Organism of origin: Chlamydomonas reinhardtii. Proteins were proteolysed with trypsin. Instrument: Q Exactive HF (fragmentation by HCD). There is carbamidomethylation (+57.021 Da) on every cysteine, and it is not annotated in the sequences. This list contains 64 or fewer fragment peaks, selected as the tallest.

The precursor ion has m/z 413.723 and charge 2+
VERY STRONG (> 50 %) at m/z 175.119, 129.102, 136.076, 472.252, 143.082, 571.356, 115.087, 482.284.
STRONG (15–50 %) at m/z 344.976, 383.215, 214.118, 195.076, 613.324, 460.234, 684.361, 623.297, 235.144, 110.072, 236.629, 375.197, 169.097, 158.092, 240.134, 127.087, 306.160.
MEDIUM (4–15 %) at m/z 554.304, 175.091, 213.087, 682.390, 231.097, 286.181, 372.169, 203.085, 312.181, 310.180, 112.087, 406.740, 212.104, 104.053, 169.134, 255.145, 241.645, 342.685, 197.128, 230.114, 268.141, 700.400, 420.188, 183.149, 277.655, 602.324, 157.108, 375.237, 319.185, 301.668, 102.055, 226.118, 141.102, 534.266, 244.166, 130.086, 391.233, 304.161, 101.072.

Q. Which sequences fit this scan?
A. AAAMVAHR [99%]

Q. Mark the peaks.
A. immonium M (104.053), immonium H (110.072), immonium R-NH3 (112.087), a2 (115.087), b2 (143.082), y1-H2O (157.108), y1-NH3 (158.092), y1 (175.119), b3 (214.118), y4²⁺ (241.645), y2 (312.181), y6²⁺ (342.685), y3 (383.215), y4 (482.284), y5 (613.324), y6 (684.361)

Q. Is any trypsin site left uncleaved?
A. Missed sites: 0.

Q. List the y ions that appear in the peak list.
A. y1, y2, y3, y4, y5 and y6.

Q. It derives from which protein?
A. Uncharacterized protein (CHLRE_03g156700v5, A0A2K3DW27), residues 1029 to 1036.